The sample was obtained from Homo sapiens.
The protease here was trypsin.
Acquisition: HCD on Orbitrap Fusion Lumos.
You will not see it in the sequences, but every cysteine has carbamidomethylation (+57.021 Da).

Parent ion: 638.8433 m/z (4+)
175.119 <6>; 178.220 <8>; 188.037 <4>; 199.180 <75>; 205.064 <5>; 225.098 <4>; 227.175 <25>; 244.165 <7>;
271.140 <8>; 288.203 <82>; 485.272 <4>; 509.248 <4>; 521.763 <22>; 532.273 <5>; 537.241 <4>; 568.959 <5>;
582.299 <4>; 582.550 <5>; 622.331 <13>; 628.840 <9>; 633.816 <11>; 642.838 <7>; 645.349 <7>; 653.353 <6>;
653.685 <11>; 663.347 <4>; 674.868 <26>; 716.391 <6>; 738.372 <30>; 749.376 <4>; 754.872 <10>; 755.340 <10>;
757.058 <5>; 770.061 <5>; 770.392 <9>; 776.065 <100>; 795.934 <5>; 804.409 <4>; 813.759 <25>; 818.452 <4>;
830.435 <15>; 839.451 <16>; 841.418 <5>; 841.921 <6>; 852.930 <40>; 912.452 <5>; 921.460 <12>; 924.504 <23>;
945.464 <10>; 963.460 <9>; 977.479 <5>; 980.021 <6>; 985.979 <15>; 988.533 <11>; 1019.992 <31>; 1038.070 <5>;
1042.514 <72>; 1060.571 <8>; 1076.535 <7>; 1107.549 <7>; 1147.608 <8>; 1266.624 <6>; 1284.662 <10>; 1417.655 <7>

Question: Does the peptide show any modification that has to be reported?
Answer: Yes. Reportable: a diglycine remnant of ubiquitin on K4.

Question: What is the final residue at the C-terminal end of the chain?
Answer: Arginine (R).

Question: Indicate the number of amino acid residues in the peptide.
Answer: 21 amino acid residues.

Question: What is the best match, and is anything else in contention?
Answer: IIIK(+114.04)EHPVIESHPDNALEDLR
Est. probability: 0.99

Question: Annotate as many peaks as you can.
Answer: 776.065 is y19+++ | 288.203 is y2 | 199.180 is a2 | 1042.514 is y9 | 852.930 is y15++ | 738.372 is y18+++ | 813.759 is y20+++ | 227.175 is b2 | 521.763 is y9++ | 985.979 is y17++ | 830.435 is y7 | 622.331 is internal IK(+114.04)EH | 921.460 is y16++ | 945.464 is y8 | 754.872 is y13++ | 645.349 is y5 | 716.391 is y6 | 175.119 is y1 | 582.550 is y19++++ 13C | 977.479 is y17-NH3++ | 532.273 is y4 | 912.452 is y16-H2O++ | 795.934 is b13-NH3++ | 568.959 is y15+++ | 804.409 is y14++ | 663.347 is internal PVIESH | 485.272 is internal IK(+114.04)E | 582.299 is y19++++ | 509.248 is internal K(+114.04)EH | 225.098 is internal SH